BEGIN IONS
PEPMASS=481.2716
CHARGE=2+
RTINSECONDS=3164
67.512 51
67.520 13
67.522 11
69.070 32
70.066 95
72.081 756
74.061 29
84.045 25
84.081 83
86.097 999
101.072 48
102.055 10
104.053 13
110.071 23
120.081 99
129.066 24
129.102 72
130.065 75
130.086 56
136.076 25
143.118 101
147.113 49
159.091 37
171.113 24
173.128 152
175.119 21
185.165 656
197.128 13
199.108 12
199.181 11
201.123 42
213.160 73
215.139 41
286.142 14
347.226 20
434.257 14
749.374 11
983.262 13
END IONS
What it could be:
* VIEWSSLK - 95%
Formula: C45H72N10O13
Theoretical neutral mass: 960.5280 Da
Precursor mass error: +0.6 ppm
Intensity explained: 80%
Source protein: Ribonuclease J (rnjB, A0A0B6APE1)
Protein positions: 520-527
Fragment annotation: 72.08 -> imm V | 84.05 -> imm E-H2O | 84.08 -> imm K-NH3 | 86.10 -> imm L/I | 102.06 -> imm E | 129.10 -> y1-H2O | 130.09 -> y1-NH3 | 147.11 -> y1 | 159.09 -> imm W | 173.13 -> int. SL-CO | 185.17 -> a2 | 201.12 -> int. SL | 213.16 -> b2 | 347.23 -> y3 | 434.26 -> y4 | 749.37 -> y6

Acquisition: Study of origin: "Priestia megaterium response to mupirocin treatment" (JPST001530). Sample source (organism): Priestia megaterium NBRC 15308 = ATCC 14581. Digestion of the proteins employed trypsin. The spectra were recorded on Q Exactive.